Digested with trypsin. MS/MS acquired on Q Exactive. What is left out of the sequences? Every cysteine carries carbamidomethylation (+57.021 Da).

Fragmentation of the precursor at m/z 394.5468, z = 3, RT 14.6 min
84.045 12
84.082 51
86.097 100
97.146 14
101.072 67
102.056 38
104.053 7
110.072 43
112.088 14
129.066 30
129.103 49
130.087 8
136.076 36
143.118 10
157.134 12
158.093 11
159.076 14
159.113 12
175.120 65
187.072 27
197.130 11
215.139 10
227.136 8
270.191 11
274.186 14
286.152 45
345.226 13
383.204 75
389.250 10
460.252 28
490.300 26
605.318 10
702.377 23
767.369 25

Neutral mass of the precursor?
1180.619 Da, found by subtracting 1.00728 from the m/z and multiplying the difference by 3.

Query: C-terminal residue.
Arginine, R.

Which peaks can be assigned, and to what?
175.120: y1 +R, 389.250: y3 +TI, 490.300: y4 +T, 605.318: y5 +D, 702.377: y6 +P, 286.152: b2 +RE, 383.204: b3 +P, 158.093: y1-NH3, 270.191: y2-H2O, 84.045: Imm-E-H2O, 86.097: Imm-L/I, 102.056: Imm-E, 112.088: Imm-R-NH3

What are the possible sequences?
REPPPDTTIR
Match confidence: 0.99